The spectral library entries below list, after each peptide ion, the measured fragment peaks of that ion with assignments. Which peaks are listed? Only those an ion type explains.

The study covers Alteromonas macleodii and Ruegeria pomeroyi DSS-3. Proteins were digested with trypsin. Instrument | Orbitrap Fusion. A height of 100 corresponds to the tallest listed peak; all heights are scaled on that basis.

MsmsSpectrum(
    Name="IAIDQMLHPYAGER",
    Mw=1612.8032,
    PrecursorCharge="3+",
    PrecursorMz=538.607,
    mz_array=[157.1335, 175.1189, 185.1284, 229.1183, 244.0926, 251.1500, 357.1765, 375.1328, 406.1958, 415.1994, 432.2200, 488.2177, 592.2870, 592.7820, 595.2834, 601.2932, 658.8055, 675.3079, 692.3353, 715.3460, 750.8660, 829.3943, 942.4791, 1073.5177],
    intensity_array=[40, 16, 30, 4, 22, 5, 15, 13, 6, 12, 7, 8, 5, 9, 8, 6, 13, 6, 100, 8, 8, 39, 17, 9],
    assignment=["a2", "y1", "b2", "int(ID)", "int(DQ)", "int(LH)", "int(IDQ)", "int(DQM)", "y7-H2O²⁺", "y7²⁺", "y4", "int(IDQM)", "y10-H2O²⁺", "y10-NH3²⁺", "y5", "y10²⁺", "y11²⁺", "y6-NH3", "y6", "y12²⁺", "y13²⁺", "y7", "y8", "y9"]
)
Estimated probability: 0.99

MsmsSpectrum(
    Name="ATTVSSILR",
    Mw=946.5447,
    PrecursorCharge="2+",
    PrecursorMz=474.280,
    mz_array=[155.0815, 158.0908, 173.0922, 173.1284, 175.1191, 183.1127, 201.1231, 256.1289, 270.1446, 271.1758, 288.1548, 288.2028, 379.2315, 401.2868, 488.3191, 557.3420, 575.3506, 674.4186, 775.4662],
    intensity_array=[9, 3, 12, 29, 22, 3, 9, 25, 4, 8, 5, 6, 10, 5, 17, 3, 100, 35, 43],
    assignment=["b2-H2O", "y1-NH3", "b2", "int(TV-CO)", "y1", "int(TV-H2O)", "int(TV)", "b3-H2O", "int(TVS-H2O)", "y2-NH3", "int(TVS)", "y2", "y7-H2O²⁺", "y3", "y4", "y5-H2O", "y5", "y6", "y7"]
)
Estimated probability: 0.99

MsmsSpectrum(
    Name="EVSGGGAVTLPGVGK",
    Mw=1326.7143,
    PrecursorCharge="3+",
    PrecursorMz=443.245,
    mz_array=[155.0813, 186.1231, 187.1438, 201.1231, 204.1340, 211.1073, 215.1387, 229.1180, 229.1416, 243.1081, 254.1495, 259.1032, 303.2022, 311.1707, 329.1807, 360.2232, 412.1816, 457.2764, 469.2036, 530.2561, 540.2406, 558.2482, 570.3600, 671.4079],
    intensity_array=[21, 6, 15, 29, 24, 6, 9, 5, 16, 5, 17, 7, 9, 10, 16, 15, 6, 100, 17, 6, 11, 8, 10, 17],
    assignment=["int(PG)", "y2-H2O", "int(TL-CO)", "a2", "y2", "b2-H2O", "int(TL)", "b2", "y5²⁺", "int(GGGA)", "int(PGV)", "int(SGGG)", "y3", "int(PGVG)", "int(GAVT)", "y4", "b5-H2O", "y5", "b6-H2O", "a7", "b7-H2O", "b7", "y6", "y7"]
)
Estimated probability: 0.99